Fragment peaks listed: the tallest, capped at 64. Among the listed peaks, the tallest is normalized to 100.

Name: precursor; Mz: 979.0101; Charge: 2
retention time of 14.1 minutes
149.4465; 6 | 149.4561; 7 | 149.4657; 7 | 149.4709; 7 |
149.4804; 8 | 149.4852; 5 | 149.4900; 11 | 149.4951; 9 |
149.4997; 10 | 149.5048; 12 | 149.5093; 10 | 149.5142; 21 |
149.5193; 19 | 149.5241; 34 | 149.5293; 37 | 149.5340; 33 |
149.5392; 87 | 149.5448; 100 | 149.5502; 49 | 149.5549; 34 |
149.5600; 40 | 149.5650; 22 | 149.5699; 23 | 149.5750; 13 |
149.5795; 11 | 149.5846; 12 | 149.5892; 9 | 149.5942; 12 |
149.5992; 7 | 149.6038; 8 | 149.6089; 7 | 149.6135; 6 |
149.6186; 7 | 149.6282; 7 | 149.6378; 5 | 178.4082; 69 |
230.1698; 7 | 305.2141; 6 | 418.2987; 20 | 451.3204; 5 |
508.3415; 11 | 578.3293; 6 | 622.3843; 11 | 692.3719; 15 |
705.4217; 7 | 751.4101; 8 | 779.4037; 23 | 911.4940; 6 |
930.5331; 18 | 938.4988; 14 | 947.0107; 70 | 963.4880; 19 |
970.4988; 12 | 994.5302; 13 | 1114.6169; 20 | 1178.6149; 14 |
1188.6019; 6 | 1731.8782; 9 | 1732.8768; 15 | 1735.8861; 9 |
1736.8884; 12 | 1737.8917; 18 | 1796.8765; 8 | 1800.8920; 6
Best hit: [TMTpro]-LC[Carbamidomethyl]NSPSPQM[Oxidation]NGK[TMTpro]
Estimated confidence: 90%
Mods: a TMTpro tag on the N-terminus, carbamidomethylation on C2, oxidation on M9 and a TMTpro tag on K12
Molecular formula: C69[13C]14H139N19[15N]4O26S2
Calculated monoisotopic mass: 1956.0054 Da
Error: +0.1 ppm
Bond coverage: 9 of 11
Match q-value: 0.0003
Protein match: Thrombospondin-1 (THBS1, P07996)
Protein positions: 461-472
Order not shown by the fragments: P5-S6, P7-Q8
Assigned peaks:
ion	m/z
precursor-CH4SO++	947.0107
b(4)	779.4037
b(1)	418.2987
y(8)-CH4SO	1114.6169
b(6)	963.4880
y(6)-CH4SO	930.5331
b(3)	692.3719
y(8)	1178.6149
y(6)	994.5302
precursor-NH3++	970.4988
y(3)	622.3843
y(2)	508.3415
y(4)-H2O	751.4101
y(4)-CH4SO	705.4217
cleaved tag	305.2141
b(8)	1188.6019
b(2)	578.3293
y(1)	451.3204

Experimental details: Sample from Homo sapiens. Experimental condition: strain: HCT116; material: cell lysate; extract: soluble fraction after 48-58 °C heat gradient; multiplexed treatments: water control, O-acetyl-ADP-ribose, ADP-ribose, nicotinamide, NAD, AMP (1 mM each). Enzymatic digestion was performed using trypsin. Data were collected with HCD fragmentation on Orbitrap Fusion Lumos.